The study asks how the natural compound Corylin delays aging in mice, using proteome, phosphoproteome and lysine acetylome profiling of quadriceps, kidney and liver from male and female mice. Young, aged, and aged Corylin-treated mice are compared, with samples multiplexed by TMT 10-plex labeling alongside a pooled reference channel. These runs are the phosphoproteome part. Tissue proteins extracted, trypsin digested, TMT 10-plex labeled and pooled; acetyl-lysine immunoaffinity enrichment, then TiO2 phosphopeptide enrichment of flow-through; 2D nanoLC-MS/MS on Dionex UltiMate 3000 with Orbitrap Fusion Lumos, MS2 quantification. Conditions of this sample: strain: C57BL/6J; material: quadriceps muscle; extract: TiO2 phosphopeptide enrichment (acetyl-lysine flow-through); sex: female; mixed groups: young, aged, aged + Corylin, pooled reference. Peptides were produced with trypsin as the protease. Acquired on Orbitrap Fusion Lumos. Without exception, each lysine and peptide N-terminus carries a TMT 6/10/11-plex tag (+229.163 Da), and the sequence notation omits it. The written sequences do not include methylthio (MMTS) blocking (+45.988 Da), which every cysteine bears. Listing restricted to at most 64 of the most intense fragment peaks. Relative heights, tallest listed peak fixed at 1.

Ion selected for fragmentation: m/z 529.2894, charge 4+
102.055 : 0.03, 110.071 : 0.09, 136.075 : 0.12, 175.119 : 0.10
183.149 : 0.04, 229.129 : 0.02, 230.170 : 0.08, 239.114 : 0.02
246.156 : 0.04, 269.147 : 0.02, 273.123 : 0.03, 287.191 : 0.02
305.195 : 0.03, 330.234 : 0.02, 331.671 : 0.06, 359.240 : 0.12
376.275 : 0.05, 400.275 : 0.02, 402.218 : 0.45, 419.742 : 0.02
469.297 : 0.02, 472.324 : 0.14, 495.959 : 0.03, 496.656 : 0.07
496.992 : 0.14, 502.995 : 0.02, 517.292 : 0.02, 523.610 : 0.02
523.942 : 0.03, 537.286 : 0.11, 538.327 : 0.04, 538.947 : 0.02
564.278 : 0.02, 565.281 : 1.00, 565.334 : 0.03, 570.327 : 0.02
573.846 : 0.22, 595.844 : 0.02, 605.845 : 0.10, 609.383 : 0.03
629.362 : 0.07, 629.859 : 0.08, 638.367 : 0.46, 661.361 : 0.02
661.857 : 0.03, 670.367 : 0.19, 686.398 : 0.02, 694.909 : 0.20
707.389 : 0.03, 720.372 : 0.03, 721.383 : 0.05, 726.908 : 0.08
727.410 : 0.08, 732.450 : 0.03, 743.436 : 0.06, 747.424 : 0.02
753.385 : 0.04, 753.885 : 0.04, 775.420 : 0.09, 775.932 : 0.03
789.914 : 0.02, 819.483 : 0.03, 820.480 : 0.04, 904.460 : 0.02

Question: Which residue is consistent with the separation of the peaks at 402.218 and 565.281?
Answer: Taking the difference yields 163.063, in agreement with tyrosine (Y), residue mass 163.063.

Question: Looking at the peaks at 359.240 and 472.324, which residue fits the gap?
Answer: Measured gap 113.084 versus residue mass 113.084: a match to leucine or isoleucine (L/I).

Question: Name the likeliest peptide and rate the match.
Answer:
1) GDYPLEAVRM[Oxidation]QHLIAR, probability 0.99

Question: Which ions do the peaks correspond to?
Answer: y1 +R 175.119 | y2 +A 246.156 | y3 +I 359.240 | y4 +L 472.324 | y5 +H 609.383 | y5++ 305.195 | y9++ 570.327 | y10++ +A 605.845 | y11++ +E 670.367 | y12++ +L 726.908 | y13+++ +P 517.292 | b1 +G 287.191 | b2 +D 402.218 | b3 +Y 565.281 | b5 +PL 775.420 | b6 +E 904.460 | b11++ 753.385 | y2-NH3 229.129 | y7-CH4SO 820.480 | y9-CH4SO++ 538.327 | y10-CH4SO++ 573.846 | y11-CH4SO++ 638.367 | y11-H2O++ 661.361 | y11-NH3++ 661.857 | y12-CH4SO++ 694.909 | a3 537.286 | a5 747.424 | immonium E 102.055 | immonium H 110.071 | immonium Y 136.075 | cleaved tag 230.170 | y12++ isotope 727.410 | b11++ isotope 753.885

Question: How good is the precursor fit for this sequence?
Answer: The error is -1.0 ppm relative to the theoretical m/z of 529.2899.